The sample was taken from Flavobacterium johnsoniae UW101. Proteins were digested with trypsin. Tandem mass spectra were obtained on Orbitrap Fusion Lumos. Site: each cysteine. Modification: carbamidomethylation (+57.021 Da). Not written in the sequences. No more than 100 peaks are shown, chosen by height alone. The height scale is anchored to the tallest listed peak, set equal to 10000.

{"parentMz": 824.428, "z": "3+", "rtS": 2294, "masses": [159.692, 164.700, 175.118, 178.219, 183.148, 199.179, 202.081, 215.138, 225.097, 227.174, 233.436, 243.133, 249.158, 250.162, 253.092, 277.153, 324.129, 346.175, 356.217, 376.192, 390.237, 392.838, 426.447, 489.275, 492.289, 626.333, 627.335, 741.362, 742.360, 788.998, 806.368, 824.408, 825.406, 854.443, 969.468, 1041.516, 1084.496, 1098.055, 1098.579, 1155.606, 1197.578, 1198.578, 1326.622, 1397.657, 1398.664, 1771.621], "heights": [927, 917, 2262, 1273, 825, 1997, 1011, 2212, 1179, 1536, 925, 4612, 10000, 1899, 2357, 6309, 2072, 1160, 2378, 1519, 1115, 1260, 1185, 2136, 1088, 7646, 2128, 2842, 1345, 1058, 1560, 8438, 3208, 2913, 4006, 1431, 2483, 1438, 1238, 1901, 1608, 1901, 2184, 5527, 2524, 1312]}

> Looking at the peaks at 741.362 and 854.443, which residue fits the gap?
Observed difference: 113.081. Matching residue: leucine or isoleucine (L/I). Residue mass: 113.084.

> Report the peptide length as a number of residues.
It has 21 residues.

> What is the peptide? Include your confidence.
YLIELINSKAEIDDIDHLSNR
Estimated probability: 99%

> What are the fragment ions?
y(1) (175.118) | LI-CO internal (199.179) | NS internal (202.081) | IE-CO internal (215.138) | DH-CO internal (225.097) | LI internal (227.174) | IE internal (243.133) | a(2) (249.158) | a(2)+i (250.162) | DH internal (253.092) | b(2) (277.153) | LIE internal (356.217) | y(3) (376.192) | b(3) (390.237) | y(4) (489.275) | y(5) (626.333) | y(5)+i (627.335) | y(6) (741.362) | y(6)+i (742.360) | y(7) (854.443) | y(8) (969.468) | y(18)²⁺ (1041.516) | y(9) (1084.496) | y(19)²⁺ (1098.055) | y(10) (1197.578) | y(10)+i (1198.578) | y(11) (1326.622) | y(12) (1397.657) | y(12)+i (1398.664)

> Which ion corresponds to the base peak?
The peak at m/z 249.158 is a(2): the first 2 residues (YL), charge 1+, minus CO.

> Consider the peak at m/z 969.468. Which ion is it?
Ion: y(8). m/z: 969.468. Corresponds to the last 8 residues (DIDHLSNR), charge 1+.

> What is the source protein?
DNA-directed RNA polymerase subunit beta (rpoB, A5FIJ3), residues 391 to 411.